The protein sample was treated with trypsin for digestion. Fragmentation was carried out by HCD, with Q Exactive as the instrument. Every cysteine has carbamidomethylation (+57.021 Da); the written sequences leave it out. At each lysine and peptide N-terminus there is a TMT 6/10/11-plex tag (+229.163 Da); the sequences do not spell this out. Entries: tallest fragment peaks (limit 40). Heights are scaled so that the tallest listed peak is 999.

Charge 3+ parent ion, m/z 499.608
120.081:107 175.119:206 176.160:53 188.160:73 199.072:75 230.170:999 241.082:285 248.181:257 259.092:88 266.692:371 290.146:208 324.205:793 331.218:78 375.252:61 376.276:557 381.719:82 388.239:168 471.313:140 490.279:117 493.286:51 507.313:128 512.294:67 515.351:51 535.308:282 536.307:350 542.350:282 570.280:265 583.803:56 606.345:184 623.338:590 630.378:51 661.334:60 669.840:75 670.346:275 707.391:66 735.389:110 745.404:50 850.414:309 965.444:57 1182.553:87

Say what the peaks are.
376.276 → y1 +K
266.692 → y2^2+ +R
324.205 → y3^2+ +D
381.719 → y4^2+ +D
583.803 → y8^2+
331.218 → b1 +T
388.239 → b2 +G
535.308 → b3 +F
606.345 → b4 +A
735.389 → b5 +E
850.414 → b6 +D
965.444 → b7 +D
515.351 → y2-NH3
630.378 → y3-NH3
745.404 → y4-NH3
507.313 → a3
707.391 → a5
120.081 → immonium F
230.170 → cleaved tag

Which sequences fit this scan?
TGFAEDDRK
How sure: high, 99%
Other contenders: none

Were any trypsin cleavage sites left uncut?
The chain stayed uncut after R8, which makes 1.